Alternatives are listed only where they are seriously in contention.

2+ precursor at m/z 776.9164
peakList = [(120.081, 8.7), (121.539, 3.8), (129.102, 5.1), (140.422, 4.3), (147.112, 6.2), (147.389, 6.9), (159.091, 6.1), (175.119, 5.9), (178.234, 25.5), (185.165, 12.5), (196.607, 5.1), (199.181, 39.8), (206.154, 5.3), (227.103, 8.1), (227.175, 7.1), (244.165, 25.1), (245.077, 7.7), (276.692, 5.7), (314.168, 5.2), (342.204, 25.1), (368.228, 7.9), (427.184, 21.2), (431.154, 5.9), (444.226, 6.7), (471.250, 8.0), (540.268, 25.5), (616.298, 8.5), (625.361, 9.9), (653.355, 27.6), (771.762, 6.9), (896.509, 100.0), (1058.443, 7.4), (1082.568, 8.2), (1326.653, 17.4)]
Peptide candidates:
1) LLDEWPEAEILPK [99%]
Explained intensity: 66% | Cleavages seen: 6 of 12 | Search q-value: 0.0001 | Protein match: Dedicator of cytokinesis protein 1 isoform X1 (LOC113495489, A0A7E5VP45) | Residues: 1444-1456 | Measured neutral mass: 1551.818 Da | Residues whose order the peaks leave open: P6-L11
Fragment ions: y(8) (896.509); a(2) (199.181); int PEAEI (540.268); y(2) (244.165); b(3) (342.204); int PEAE (427.184); y(11) (1326.653); y(9) (1082.568); int PE (227.103); b(4) (471.250); int DE (245.077); b(2) (227.175); y(1) (147.112); Imm-W (159.091); int DEW (431.154); y(1)-H2O (129.102)

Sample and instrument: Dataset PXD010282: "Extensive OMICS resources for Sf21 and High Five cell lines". Species in the dataset: Spodoptera frugiperda and Trichoplusia ni. Conditions of this sample: strain: High Five; material: cells; extract: tryptic peptides, high pH reversed-phase prefractionated; method: MaxQuant Andromeda peak list, HCD FTMS. Protease used: trypsin. Fragment peaks have been charge-reduced to 1+ wherever their charge could be determined.